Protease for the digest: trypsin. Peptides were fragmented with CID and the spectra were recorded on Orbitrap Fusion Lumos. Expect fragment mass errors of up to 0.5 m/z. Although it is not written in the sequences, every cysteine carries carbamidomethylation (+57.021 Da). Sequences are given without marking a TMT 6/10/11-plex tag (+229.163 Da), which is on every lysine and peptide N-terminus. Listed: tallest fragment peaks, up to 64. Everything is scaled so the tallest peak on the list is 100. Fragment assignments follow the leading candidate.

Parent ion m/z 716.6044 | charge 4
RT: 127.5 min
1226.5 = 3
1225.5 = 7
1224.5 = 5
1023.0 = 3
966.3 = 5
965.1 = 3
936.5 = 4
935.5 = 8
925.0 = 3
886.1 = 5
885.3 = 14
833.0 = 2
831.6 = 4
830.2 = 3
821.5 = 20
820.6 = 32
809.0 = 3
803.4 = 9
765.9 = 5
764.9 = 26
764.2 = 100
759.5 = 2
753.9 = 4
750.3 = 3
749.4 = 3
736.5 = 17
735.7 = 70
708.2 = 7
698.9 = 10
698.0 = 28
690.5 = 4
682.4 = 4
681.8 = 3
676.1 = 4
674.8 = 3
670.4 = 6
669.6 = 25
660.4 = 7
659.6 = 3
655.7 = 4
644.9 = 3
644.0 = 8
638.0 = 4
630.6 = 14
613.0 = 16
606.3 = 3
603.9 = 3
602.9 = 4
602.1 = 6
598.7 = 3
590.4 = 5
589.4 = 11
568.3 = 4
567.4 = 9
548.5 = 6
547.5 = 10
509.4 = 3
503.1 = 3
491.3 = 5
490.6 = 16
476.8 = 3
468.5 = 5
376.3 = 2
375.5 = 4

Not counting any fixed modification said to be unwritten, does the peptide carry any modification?
None.

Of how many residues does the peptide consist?
20 amino acid residues.

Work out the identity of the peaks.
y2 at 491.3, y3 at 606.3, y8 2+ at 630.6, y10 2+ at 735.7, y11 2+ at 764.2, y12 3+ at 547.5, y13 2+ at 885.3, y14 2+ at 965.1, b4 at 749.4, b6 at 935.5, b8 at 1224.5, b8 2+ at 613.0, b9 2+ at 669.6, b10 2+ at 698.0, y10 3+ or b2 at 490.6, b3 or y3-NH3 at 589.4, y12 2+ or b5 at 820.6, b6 iso1 at 936.5

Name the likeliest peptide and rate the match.
FLVCADCEIGPIGWHCLDDK [confident, 99%]

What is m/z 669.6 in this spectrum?
What appears at m/z 669.6 is b9 2+, namely the first 9 residues (FLVCADCEI), charge 2+.

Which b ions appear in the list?
b4, b6, b8, b9 and b10.